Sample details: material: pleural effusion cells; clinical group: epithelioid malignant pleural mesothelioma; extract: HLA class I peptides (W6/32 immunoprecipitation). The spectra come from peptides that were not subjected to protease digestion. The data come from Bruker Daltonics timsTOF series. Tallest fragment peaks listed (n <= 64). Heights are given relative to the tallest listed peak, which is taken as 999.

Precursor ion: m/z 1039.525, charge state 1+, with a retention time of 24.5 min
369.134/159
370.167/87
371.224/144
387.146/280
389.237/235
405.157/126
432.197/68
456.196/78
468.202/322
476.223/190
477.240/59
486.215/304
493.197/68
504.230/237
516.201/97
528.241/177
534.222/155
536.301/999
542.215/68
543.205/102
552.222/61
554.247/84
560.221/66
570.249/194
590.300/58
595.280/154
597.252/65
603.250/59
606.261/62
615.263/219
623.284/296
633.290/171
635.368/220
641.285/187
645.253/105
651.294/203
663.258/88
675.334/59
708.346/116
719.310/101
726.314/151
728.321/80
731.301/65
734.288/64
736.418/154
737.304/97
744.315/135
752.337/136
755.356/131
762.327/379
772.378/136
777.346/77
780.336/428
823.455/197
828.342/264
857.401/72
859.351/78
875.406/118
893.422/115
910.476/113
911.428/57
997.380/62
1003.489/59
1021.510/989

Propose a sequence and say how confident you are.
ESSTVFELK
Match probability: 0.99

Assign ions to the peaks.
371.224 is y3-H2O | 387.146 is b4-H2O | 389.237 is y3 | 405.157 is b4 | 486.215 is b5-H2O | 504.230 is b5 | 536.301 is y4 | 633.290 is b6-H2O | 635.368 is y5 | 651.294 is b6 | 736.418 is y6 | 752.337 is a7 | 762.327 is b7-H2O | 780.336 is b7 | 823.455 is y7 | 875.406 is b8-H2O | 893.422 is b8 | 910.476 is y8 | 1021.510 is prec-H2O

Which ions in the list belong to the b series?
b4, b5, b6, b7 and b8.